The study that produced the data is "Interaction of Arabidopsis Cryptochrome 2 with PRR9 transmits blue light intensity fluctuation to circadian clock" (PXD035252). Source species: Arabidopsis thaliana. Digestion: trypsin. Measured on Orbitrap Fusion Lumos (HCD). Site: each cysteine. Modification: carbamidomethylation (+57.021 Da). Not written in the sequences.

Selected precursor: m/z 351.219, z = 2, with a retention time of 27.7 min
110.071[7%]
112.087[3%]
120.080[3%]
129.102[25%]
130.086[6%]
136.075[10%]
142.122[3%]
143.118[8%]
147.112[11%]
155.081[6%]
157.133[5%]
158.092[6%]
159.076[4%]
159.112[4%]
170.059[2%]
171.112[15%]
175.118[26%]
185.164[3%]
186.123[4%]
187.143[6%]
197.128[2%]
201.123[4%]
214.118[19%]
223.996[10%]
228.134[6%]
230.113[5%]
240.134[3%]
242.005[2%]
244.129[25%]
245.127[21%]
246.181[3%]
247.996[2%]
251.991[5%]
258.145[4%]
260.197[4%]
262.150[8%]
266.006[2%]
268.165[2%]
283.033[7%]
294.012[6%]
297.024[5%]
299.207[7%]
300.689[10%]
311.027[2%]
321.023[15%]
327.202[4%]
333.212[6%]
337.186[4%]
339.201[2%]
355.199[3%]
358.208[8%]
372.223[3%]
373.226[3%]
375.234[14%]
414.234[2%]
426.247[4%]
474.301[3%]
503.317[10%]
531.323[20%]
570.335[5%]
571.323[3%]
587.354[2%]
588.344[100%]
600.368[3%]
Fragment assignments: 588.344 -> y6, 175.118 -> y1, 531.323 -> y5, 214.118 -> int. GGV, 171.112 -> b2, 375.234 -> y3, 358.208 -> y3-NH3, 262.150 -> y2, 143.118 -> a2, 299.207 -> a4, 228.134 -> b3, 158.092 -> y1-NH3, 570.335 -> y6-H2O, 201.123 -> int. IS, 327.202 -> b4, 571.323 -> y6-NH3, 112.087 -> R-NH3 immonium, 474.301 -> y4
Leading candidate: IGGVISR, high, 98%
Mods: none | Formula: C30H56N10O9 | Matched intensity: 49% | Bonds covered: 6 of 6